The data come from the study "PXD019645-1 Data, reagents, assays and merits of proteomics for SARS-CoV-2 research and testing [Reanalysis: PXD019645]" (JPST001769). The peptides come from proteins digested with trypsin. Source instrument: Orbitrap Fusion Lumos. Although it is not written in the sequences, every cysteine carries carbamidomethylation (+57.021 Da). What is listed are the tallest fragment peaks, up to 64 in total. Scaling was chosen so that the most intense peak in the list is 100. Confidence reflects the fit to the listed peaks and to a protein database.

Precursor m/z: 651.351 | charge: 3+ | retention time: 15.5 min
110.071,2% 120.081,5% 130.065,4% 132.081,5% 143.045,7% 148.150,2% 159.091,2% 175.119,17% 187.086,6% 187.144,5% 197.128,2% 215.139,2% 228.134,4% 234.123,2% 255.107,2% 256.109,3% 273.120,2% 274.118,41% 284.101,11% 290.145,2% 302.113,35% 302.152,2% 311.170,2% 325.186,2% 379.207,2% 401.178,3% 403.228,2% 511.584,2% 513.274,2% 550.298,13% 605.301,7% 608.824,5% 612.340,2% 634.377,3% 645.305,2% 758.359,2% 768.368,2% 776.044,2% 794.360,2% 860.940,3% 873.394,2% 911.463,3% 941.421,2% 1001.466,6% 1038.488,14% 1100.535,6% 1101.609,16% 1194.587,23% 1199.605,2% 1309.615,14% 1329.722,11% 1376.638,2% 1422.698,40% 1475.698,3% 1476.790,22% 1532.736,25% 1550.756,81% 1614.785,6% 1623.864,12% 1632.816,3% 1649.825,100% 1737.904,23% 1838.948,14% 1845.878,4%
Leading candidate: ITNFFIDNILRPEFGR
Match confidence: 99%
Explained intensity: 23%
Backbone bonds with an ion: 10 of 15
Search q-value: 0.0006
Precursor neutral mass: 1951.031 Da
Order not shown by the fragments: N8-R11, P12-E13, F14-G15
Ions assigned:
1737.904 y14
1476.790 y12
175.119 y1
1101.609 y9
1838.948 y15
1623.864 y13
1329.722 y11
605.301 y5
608.824 y10(2+)
187.144 a2
120.081 immonium F
911.463 y15-NH3(2+)
215.139 b2
197.128 b2-H2O
379.207 y3
1199.605 y10-NH3
311.170 b3-H2O